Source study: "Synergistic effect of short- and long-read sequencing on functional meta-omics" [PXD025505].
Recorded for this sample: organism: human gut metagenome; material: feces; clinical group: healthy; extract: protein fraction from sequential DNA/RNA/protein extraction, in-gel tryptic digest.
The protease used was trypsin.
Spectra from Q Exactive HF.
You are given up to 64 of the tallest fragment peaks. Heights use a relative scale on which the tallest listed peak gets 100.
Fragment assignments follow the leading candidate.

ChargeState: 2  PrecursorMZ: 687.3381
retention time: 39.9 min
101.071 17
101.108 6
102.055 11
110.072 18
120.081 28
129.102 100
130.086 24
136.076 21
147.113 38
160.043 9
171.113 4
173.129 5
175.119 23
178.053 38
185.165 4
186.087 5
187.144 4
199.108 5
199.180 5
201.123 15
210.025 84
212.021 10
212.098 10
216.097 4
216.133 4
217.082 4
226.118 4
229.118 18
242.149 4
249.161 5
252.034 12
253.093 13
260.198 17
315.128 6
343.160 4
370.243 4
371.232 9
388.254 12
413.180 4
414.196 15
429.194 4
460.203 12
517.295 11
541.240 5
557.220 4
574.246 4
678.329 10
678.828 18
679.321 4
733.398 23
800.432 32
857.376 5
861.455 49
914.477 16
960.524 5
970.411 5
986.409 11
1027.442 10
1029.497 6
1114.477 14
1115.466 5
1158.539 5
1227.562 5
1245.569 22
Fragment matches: immonium Q = 101.071; a1 = 101.108; immonium E = 102.055; y1-H2O = 129.102; y1-NH3 = 130.086; y1 = 147.113; b2-NH3 = 199.108; b2 = 216.133; y2 = 260.198; y3-H2O = 370.243; y3-NH3 = 371.232; y3 = 388.254; int. PWE = 413.180; b7++ = 429.194; b4 = 460.203; y4 = 517.295; int. PWEQ = 541.240; b5-NH3 = 557.220; b5 = 574.246; p-H2O++ = 678.329; p-NH3++ = 678.828; y6 = 800.432; b7 = 857.376; y7 = 914.477; b8 = 986.409; y8 = 1029.497; b9 = 1114.477; y9 = 1158.539; b10 = 1227.562; y10 = 1245.569
Match: KSEDNPWEQLK
Confidence: almost certain
Mods: none
Elemental formula: C60H92N16O21
Monoisotopic mass: 1372.6623 Da
Explained intensity: 48%
Backbone bonds with an ion: 9 of 10
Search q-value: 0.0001
Residues the ladder does not order: P6-W7